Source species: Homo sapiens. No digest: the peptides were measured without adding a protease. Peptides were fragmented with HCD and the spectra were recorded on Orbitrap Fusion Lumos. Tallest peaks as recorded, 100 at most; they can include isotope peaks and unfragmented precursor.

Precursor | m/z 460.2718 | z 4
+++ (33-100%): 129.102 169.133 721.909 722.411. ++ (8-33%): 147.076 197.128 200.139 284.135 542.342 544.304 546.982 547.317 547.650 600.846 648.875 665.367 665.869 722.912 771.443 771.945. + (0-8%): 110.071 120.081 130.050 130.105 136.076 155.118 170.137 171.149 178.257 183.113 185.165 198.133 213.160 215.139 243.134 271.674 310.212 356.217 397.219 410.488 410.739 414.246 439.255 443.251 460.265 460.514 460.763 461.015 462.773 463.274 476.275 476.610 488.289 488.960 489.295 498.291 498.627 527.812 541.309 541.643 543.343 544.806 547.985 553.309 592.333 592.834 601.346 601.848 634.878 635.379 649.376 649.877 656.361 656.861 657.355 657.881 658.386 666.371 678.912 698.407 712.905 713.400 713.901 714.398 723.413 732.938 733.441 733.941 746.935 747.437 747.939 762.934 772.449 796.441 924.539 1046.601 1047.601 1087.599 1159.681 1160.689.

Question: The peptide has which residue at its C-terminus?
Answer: Glutamine, written Q.

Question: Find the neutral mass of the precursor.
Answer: Take the m/z, subtract 1.00728, multiply what remains by 4, and you get 1837.058 Da.

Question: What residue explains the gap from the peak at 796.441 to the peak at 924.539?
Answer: The residue mass of lysine (K) is 128.095, which matches the gap of 128.098.

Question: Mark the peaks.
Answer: y1 at 147.08; y2 at 284.14; y3 at 397.22; y5 at 553.31; y7 at 796.44; y8 at 924.54; y8++ at 462.77; y9 at 1087.60; y9++ at 544.30; y10++ at 600.85; y11++ at 665.37; y12++ at 721.91; y13++ at 771.44; y14+++ at 546.98; y14++++ at 410.49; b2 at 200.14; y1-NH3 at 130.05; y10-NH3++ at 592.33; y11-H2O++ at 656.36; y11-NH3++ at 656.86; y12-NH3++ at 713.40; y13-NH3++ at 762.93; b2-NH3 at 183.11; b11-NH3++ at 634.88; int PV-CO at 169.13; int VI-CO at 185.17; int PV at 197.13; int VI at 213.16; int IE-CO at 215.14; int IE at 243.13; int PVI at 310.21; int IEL at 356.22; int PVIE at 439.26; immonium H at 110.07; immonium Y at 136.08; int PV-CO 13C at 170.14; int PV 13C at 198.13; y14++++ 13C at 410.74; y8++ 13C at 463.27; y9++ 13C at 544.81; y14+++ 13C at 547.32; y14+++ 13C2 at 547.65; y14+++ 13C3 at 547.99; y10-NH3++ 13C at 592.83; y10++ 13C at 601.35; y10++ 13C2 at 601.85; b11-NH3++ 13C at 635.38; y11++ 13C at 665.87; y11++ 13C2 at 666.37; y12-NH3++ 13C at 713.90; y12-NH3++ 13C2 at 714.40; y12++ 13C at 722.41; y12++ 13C2 at 722.91; y12++ 13C3 at 723.41; y13++ 13C at 771.95; y13++ 13C2 at 772.45

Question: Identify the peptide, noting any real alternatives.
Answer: AKPVIELYKSRGVLHQ (0.99)